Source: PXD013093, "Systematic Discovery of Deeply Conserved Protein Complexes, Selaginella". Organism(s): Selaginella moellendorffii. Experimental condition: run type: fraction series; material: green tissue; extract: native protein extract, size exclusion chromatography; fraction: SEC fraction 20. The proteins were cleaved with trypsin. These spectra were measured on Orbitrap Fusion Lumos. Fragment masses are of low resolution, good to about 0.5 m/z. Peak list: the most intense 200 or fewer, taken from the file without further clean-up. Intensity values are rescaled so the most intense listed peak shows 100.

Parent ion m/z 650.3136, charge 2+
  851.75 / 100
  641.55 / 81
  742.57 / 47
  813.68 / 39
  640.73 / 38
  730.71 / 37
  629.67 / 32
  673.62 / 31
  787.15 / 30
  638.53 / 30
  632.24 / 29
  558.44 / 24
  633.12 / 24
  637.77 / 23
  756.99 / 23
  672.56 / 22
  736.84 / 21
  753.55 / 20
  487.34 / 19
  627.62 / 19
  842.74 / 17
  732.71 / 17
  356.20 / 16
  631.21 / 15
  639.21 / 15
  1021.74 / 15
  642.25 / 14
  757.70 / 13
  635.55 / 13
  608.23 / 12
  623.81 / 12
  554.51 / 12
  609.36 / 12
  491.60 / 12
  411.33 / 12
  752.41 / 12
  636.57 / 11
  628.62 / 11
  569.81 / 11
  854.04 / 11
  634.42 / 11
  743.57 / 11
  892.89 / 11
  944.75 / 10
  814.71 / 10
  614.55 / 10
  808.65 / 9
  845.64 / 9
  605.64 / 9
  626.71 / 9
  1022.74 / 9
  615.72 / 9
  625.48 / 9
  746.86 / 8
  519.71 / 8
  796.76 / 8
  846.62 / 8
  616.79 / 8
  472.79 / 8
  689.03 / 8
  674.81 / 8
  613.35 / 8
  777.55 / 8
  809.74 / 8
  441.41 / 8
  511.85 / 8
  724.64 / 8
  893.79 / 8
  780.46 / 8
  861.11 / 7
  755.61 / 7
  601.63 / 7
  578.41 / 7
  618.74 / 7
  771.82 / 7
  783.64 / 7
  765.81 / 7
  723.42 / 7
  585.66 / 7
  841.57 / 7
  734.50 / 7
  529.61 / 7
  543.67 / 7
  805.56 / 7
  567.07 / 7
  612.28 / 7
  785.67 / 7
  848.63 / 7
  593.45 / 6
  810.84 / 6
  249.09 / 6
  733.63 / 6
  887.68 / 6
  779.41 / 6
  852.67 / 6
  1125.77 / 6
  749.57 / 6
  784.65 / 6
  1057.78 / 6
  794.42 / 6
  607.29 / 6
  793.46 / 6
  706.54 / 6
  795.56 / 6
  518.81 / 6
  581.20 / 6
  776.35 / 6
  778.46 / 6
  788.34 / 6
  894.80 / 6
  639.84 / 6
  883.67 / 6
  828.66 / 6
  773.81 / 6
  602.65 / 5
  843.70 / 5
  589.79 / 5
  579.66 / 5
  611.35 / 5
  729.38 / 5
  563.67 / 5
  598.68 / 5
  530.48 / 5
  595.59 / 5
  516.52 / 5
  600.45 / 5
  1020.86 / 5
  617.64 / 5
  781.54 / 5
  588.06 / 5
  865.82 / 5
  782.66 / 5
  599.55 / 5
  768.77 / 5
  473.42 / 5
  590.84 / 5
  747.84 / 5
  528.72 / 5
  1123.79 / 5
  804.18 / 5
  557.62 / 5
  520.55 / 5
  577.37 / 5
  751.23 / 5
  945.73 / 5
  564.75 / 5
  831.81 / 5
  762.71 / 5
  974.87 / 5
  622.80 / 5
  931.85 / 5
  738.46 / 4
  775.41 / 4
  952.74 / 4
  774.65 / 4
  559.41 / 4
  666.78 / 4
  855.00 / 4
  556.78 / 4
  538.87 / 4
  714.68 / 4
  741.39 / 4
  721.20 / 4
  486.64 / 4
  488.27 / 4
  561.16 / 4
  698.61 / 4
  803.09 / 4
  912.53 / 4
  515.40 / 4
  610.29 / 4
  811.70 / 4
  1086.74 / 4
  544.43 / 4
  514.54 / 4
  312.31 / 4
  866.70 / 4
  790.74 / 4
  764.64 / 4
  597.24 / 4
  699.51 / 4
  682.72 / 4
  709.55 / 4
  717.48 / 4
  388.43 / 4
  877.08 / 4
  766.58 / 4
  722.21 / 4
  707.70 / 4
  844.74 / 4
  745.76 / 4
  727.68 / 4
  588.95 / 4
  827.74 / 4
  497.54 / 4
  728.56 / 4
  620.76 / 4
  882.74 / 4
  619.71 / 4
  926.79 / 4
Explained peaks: y2 312.31 | b3 356.20 | y3 441.41 | b4 487.34 | b4 isotope 488.27 | y4 554.51 | b5 558.44 | b5 isotope 559.41 | y5-NH3 638.53 | prec-H2O 2+ 641.55 | y6 742.57 | y6 isotope 743.57 | y7 813.68 | y7 isotope 814.71 | b8-H2O 841.57 | y8 944.75 | y8 isotope 945.73
Candidates, best first:
  (pyro)-QMIMASTLEHR: 0.99
Mods: cyclisation to pyroglutamate on the N-terminus | Molecular formula: C54H90N16O17S2 | Precursor error: +1.2 ppm | Bond coverage: 6 of 10 | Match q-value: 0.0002 | Order not shown by the fragments: Q1-I3, S6-T7, H10-R11